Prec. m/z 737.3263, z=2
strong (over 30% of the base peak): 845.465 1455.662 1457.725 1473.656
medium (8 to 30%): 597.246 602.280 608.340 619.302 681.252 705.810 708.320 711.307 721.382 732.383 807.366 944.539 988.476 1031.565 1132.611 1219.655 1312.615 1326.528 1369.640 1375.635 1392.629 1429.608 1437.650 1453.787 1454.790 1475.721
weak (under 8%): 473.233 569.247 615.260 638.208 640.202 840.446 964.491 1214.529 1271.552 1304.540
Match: NAGNEQDLGIQYK plus an aluminium ion in place of three protons (+23.958 Da), site not determined
Est. probability: 40%
Observed mass: 1472.638 Da
Fragment matches: 608.340 = y5, 964.491 = y8 +QDL, 638.208 = b6, 1214.529 = y10-17, 1271.552 = y11-17, 1473.656 = parent

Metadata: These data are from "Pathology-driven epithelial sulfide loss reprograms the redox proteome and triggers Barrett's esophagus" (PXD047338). The origin of the sample is Homo sapiens. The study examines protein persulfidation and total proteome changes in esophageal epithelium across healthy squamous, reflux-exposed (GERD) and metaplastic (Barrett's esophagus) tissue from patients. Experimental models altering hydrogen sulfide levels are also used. Conditions of this sample: material: esophageal biopsy. The protease here was trypsin. Instrument | timsTOF Pro 2.